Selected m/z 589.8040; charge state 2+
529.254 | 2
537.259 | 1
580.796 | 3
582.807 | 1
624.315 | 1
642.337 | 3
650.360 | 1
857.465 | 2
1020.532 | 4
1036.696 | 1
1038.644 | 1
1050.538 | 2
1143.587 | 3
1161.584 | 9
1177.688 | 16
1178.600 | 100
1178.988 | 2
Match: GTYSKIMNHK (confidence 90%)
Modified residues: none
Intensity explained: 75%
Bond coverage: 4 of 9
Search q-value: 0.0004
Neutral mass: 1177.593 Da
Peak assignments: 529.254 is y4, 537.259 is b5, 580.796 is p-H2O²⁺, 642.337 is y5, 650.360 is b6, 857.465 is y7, 1020.532 is y8, 1178.600 is p

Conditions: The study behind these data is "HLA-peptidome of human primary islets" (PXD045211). The sample originates from Homo sapiens. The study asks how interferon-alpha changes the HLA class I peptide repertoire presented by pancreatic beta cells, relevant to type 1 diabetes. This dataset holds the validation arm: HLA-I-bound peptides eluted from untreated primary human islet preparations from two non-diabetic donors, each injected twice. Experimental condition: material: pancreatic islets; clinical group: non-diabetic donor; treatment: none (untreated); extract: HLA class I-bound peptides (W6/32 immunoprecipitation). Note that the peptides were measured with no protease digestion. Source instrument: timsTOF SCP.